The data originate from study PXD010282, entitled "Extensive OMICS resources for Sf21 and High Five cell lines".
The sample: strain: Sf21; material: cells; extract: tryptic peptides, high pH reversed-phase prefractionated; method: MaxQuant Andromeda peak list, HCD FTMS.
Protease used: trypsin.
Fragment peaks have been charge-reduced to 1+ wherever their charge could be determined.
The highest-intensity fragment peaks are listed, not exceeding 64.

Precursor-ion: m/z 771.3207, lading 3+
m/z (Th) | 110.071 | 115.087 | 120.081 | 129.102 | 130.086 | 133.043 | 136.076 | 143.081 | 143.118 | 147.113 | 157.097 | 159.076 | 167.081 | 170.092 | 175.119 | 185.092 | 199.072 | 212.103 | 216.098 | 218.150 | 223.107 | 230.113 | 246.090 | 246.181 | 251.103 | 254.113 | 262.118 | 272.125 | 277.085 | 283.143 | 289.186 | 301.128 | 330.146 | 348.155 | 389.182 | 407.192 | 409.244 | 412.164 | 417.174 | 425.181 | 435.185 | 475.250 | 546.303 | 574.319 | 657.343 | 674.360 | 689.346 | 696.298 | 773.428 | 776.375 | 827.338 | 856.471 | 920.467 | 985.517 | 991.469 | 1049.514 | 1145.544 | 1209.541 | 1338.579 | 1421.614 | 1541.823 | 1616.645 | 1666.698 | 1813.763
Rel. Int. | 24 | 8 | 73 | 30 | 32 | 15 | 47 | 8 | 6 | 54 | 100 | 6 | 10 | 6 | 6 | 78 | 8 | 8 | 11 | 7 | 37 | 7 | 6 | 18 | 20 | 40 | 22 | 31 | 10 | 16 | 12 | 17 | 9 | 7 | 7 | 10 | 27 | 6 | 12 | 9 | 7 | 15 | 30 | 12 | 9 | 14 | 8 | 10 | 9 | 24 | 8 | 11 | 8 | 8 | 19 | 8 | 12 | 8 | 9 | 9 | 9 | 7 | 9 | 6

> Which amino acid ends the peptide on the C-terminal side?
K, that is, lysine.

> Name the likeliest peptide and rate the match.
SPSYFNMM(+15.99)EC(+57.02)EM(+15.99)VQHYVK (0.90); alternatively SPSYFNM(+15.99)MEC(+57.02)EM(+15.99)VQHYVK (0.05)

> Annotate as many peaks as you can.
157.097 [a2], 185.092 [b2], 120.081 [imm. F], 147.113 [y1], 136.076 [imm. Y], 254.113 [b3-H2O], 223.107 [int. SY-CO], 130.086 [y1-NH3], 272.125 [b3], 546.303 [y4], 129.102 [y1-H2O], 409.244 [y3], 110.071 [imm. H], 262.118 [int. FN], 251.103 [int. SY], 246.181 [y2], 301.128 [int. HY], 133.043 [imm. C(cam)], 674.360 [y5], 417.174 [b4-H2O], 1145.544 [y9-CH4SO], 856.471 [y7-CH4SO], 277.085 [int. M(+15.99)E], 167.081 [b2-H2O], 407.192 [a4], 696.298 [b6], 1338.579 [y10], 773.428 [y6], 1421.614 [y11-CH4SO], 1666.698 [y13-CH4SO], 330.146 [int. PSY-H2O], 425.181 [int. YFN], 920.467 [y7], 827.338 [b7], 1049.514 [y8], 1209.541 [y9], 435.185 [b4], 1616.645 [y12], 348.155 [int. PSY], 1813.763 [y14-CH4SO], 246.090 [int. NM]

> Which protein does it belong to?
RNA helicase (LOC118275766, A0A9R0DQG3, Spodoptera frugiperda), residues 712 to 729 (shared; other genes: 1).

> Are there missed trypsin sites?
None.

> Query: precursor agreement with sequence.
Calc. m/z 771.3212, error -0.7 ppm.